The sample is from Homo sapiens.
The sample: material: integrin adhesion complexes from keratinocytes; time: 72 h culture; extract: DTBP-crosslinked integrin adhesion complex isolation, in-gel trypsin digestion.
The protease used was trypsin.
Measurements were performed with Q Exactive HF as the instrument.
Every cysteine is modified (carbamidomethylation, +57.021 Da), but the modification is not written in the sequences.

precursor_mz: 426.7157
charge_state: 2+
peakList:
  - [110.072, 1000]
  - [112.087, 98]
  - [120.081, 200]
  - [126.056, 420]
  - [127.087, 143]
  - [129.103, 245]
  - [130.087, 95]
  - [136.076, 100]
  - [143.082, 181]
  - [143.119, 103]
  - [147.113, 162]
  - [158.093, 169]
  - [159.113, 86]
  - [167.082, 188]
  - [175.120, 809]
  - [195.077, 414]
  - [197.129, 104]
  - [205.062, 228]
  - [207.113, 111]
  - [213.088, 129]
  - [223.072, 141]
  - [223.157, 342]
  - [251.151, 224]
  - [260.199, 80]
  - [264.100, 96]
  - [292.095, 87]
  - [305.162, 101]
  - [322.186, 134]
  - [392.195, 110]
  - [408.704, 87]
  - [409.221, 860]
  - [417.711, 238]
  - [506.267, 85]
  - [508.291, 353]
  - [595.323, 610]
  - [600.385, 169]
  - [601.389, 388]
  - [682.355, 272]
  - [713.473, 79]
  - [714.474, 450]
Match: [Acetyl]-QSSVSFR
P(correct): 90%
Modified residues: acetylation on the N-terminus
Error: +3.7 ppm
Backbone bonds with an ion: 6 of 6
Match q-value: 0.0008
Protein: Keratin, type II cytoskeletal 5 (KRT5, P13647)
Species: Homo sapiens
Order not fixed by the main ion series: none
Explained peaks: {"112.087": "imm R-NH3", "120.081": "imm F", "143.082": "a1", "158.093": "y1-NH3", "175.120": "y1", "305.162": "y2-NH3", "322.186": "y2", "392.195": "y3-NH3", "409.221": "y3", "417.711": "precursor-H2O++", "508.291": "y4", "595.323": "y5", "682.355": "y6"}